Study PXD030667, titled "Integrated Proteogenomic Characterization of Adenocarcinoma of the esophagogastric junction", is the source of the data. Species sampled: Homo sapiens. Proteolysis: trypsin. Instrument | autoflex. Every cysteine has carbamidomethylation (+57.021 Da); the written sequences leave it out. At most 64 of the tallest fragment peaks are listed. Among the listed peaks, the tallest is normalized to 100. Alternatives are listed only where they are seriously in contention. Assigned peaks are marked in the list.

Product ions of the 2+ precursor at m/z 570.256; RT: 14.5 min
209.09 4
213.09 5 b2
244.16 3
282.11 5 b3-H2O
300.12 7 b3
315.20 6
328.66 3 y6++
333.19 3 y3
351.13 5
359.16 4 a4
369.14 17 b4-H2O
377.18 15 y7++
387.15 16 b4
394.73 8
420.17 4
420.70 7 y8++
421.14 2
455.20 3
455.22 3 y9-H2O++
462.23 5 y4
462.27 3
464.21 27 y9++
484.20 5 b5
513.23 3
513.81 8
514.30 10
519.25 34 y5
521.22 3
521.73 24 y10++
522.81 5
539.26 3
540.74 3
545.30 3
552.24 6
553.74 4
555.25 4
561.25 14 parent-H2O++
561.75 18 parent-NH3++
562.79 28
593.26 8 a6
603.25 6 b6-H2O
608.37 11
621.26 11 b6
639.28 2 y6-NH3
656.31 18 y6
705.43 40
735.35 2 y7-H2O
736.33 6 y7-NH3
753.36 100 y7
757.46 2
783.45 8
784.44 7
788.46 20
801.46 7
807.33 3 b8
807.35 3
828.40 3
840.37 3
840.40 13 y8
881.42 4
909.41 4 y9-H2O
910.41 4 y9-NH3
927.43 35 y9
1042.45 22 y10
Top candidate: PDSSPHGEASR (very high, 99%)
Modifications: none | Monoisotopic mass: 1138.5003 Da | Matched intensity: 66% | Neutral mass: 1138.497 Da | Specificity: one end was not made by the enzyme | Residues the ladder does not order: A9-R11